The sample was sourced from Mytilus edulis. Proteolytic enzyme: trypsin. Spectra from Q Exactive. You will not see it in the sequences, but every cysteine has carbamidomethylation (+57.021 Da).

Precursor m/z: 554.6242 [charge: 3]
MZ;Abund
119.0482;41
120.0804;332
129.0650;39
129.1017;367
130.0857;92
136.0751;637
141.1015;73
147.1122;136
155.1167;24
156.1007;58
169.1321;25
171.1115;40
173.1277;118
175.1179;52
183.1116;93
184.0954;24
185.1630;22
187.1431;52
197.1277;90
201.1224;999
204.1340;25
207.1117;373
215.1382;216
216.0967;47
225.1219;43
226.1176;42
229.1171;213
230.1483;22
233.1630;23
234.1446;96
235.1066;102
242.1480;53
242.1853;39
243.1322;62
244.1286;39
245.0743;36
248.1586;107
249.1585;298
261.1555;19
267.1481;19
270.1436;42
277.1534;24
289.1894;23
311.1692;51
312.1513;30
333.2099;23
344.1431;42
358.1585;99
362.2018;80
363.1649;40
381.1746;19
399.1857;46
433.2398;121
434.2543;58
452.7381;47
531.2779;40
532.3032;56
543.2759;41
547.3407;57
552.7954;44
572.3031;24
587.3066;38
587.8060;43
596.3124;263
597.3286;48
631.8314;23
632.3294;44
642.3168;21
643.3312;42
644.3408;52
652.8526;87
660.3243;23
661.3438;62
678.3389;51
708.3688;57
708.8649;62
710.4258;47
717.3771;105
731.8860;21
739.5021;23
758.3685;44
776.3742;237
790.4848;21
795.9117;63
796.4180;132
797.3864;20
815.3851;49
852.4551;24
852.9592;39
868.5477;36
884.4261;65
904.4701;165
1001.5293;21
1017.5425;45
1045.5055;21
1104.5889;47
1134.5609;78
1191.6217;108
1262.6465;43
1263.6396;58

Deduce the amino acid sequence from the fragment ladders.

The precursor m/z of 554.6242 at charge 3+ translates to a neutral mass of 1660.851 Da.

Take water plus a proton (19.018) as the start and read the y series from the C-terminus:
y1 147.1122: +128.0944 = K
y2 248.1586: +101.0464 = T
y3 362.2018: +114.0432 = N
y4 433.2398: +71.0380 = A
y5 532.3032: +99.0634 = V
y6 661.3438: +129.0406 = E
y7 776.3742: +115.0304 = D
y8 904.4701: +128.0959 = K
y9 1017.5425: +113.0724 = L/I
y10 1104.5889: +87.0464 = S
y11 1191.6217: +87.0328 = S
Beyond the last y ion, up to the whole peptide (MH+): 470.24 = an unassigned stretch

The b series is read from the N-terminus and starts from a proton (1.007):
b2 229.1171: +228.1098 = possibly D + L/I, or E + V, or M + P
b3 358.1585: +129.0414 = E

Across the two ladders, b 358.1585 to the complement of y 1191.6217: 113.09 = L/I

What the steps support is [228.1098]ELSSLKDEVANTK; they leave the rest open. Read L as L or I.

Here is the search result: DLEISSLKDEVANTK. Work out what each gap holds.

228.1098 = DL (calculated 228.111)
The whole peptide comes to 1660.852 Da, against 1660.851 measured.

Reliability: 0.99
Marked peaks:
y1-H2O: 129.1017
y1-NH3: 130.0857
y1: 147.1122
internal VA: 171.1115
a2: 201.1224
internal LE-CO: 215.1382
internal NT: 216.0967
internal LE-H2O: 225.1219
b2: 229.1171
y2-H2O: 230.1483
internal LK: 242.1853
internal LE: 243.1322
internal KD: 244.1286
internal DE: 245.0743
y2: 248.1586
internal DEV: 344.1431
b3: 358.1585
y3: 362.2018
y4: 433.2398
y8^2+: 452.7381
y5: 532.3032
y10^2+: 552.7954
y11-H2O^2+: 587.3066
y11-NH3^2+: 587.8060
y11^2+: 596.3124
b12-NH3^2+: 642.3168
y6-H2O: 643.3312
y12-NH3^2+: 644.3408
y12^2+: 652.8526
y6: 661.3438
y13-H2O^2+: 708.3688
y13-NH3^2+: 708.8649
y13^2+: 717.3771
b14^2+: 758.3685
y7: 776.3742
y8: 904.4701
y9: 1017.5425
y10: 1104.5889
y11: 1191.6217